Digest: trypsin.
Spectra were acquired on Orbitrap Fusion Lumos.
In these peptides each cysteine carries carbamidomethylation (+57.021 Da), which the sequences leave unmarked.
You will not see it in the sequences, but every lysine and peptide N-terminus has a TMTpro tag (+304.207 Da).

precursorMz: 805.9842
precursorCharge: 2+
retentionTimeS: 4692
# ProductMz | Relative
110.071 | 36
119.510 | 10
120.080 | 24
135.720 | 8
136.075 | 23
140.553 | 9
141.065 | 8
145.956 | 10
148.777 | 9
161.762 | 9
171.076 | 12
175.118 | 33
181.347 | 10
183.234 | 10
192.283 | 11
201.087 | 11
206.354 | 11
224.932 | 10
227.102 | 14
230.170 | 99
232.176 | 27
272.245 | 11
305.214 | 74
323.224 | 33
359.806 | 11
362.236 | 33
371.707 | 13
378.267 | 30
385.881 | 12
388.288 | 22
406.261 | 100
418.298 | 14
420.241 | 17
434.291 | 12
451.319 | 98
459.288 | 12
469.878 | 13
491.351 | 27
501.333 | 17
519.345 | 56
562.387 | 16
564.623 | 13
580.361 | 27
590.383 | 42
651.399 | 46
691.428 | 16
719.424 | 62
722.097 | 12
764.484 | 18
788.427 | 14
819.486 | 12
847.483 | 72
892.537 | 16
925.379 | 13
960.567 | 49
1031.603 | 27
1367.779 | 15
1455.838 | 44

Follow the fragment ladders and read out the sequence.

The precursor at m/z 805.9842 with charge 2+ has a neutral mass of 1609.954 Da.

y ions read from the C-terminal end; the starting point is water plus a proton (19.018):
y1 451.319: +432.301 = K(+304.21)
y2 580.361: +129.042 = E
y3 651.399: +71.038 = A
y4 764.484: +113.085 = L/I
y5 892.537: +128.053 = Q
Taking the last y ion from MH+ leaves 718.42 = an unread stretch

b ladder from the N-terminus, baseline proton = 1.007:
b1 406.261: +405.254 = T with the terminal +304.21
b2 519.345: +113.084 = L/I
b3 590.383: +71.038 = A
b4 719.424: +129.041 = E
b5 847.483: +128.059 = Q
b6 960.567: +113.084 = L/I
b7 1031.603: +71.036 = A
Between the last b ion and the whole peptide (MH+ - H2O): 561.35 = a gap that could be E + K(+304.21)

The peptide that matches is TIAEQLAEK, with a calculated mass of 1609.954 Da. These steps cannot tell L from I.

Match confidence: 0.99
Annotation: 451.319 y1; 580.361 y2; 651.399 y3; 764.484 y4; 892.537 y5; 406.261 b1; 519.345 b2; 590.383 b3; 719.424 b4; 847.483 b5; 960.567 b6; 1031.603 b7; 434.291 y1-NH3; 501.333 b2-H2O; 378.267 a1; 491.351 a2; 562.387 a3; 691.428 a4; 819.486 a5; 201.087 int. AE; 305.214 tag ion